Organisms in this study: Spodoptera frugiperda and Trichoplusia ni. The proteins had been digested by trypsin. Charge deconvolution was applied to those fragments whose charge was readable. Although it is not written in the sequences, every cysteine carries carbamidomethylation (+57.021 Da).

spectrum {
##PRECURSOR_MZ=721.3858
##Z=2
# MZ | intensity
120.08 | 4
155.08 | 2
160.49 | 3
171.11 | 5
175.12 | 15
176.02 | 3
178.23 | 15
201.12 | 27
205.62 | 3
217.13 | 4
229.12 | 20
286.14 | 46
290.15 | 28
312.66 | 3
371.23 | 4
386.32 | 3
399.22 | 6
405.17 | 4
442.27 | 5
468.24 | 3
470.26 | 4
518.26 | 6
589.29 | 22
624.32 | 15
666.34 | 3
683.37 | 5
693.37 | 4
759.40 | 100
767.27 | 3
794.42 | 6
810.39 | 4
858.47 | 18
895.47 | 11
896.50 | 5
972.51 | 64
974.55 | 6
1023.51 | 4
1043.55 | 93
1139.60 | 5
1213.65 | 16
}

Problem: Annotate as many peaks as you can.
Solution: 175.12 (y_1 +R), 290.15 (y_2 +D), 405.17 (y_3 +D), 518.26 (y_4 +L), 759.40 (y_7 +GIA), 858.47 (y_8 +V), 972.51 (y_9 +N), 1043.55 (y_10 +A), 1213.65 (y_12 +GL), 229.12 (b_2 +DL), 286.14 (b_3 +G), 399.22 (b_4 +L), 470.26 (b_5 +A), 683.37 (b_7 +NV), 1139.60 (y_11-NH3), 666.34 (b_7-NH3), 201.12 (a_2), 371.23 (a_4), 442.27 (a_5), 171.11 (LG internal)

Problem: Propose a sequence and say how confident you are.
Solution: DLGLANVGIALDDR, probability 0.99

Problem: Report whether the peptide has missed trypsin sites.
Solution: None.